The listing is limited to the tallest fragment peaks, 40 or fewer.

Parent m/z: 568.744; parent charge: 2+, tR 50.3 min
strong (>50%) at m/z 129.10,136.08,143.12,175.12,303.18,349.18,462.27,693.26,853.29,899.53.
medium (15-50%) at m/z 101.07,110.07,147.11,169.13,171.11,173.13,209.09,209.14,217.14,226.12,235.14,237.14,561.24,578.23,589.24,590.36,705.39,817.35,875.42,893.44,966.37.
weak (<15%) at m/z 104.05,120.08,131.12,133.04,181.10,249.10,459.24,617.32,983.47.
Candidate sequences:
#1 GILC(+57.02)DC(+57.02)DQR, confident
Modifications: carbamidomethylation on C4 and carbamidomethylation on C6
Molecular formula: C43H73N15O17S2
Monoisotopic mass: 1135.4750 Da
Explained intensity: 33%
Backbone bonds with an ion: 6 of 8
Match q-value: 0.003
Protein: Uncharacterized protein (DPMN_129151, A0A9D4H0P7)
Position in protein: 27-35
Precursor neutral mass: 1135.473 Da
Labelled peaks: {"y1": 175.12, "y2": 303.18, "y4": 578.23, "y5": 693.26, "y6": 853.29, "y7": 966.37, "b2": 171.11, "a2": 143.12, "immonium Q": 101.07, "immonium C(cam)": 133.04}

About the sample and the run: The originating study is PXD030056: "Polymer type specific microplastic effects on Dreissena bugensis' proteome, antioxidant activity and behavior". Taxonomy: Dreissena rostriformis bugensis. Recorded for this sample: material: digestive gland. The enzyme used for digestion was trypsin. The instrument in this experiment was Q Exactive HF-X.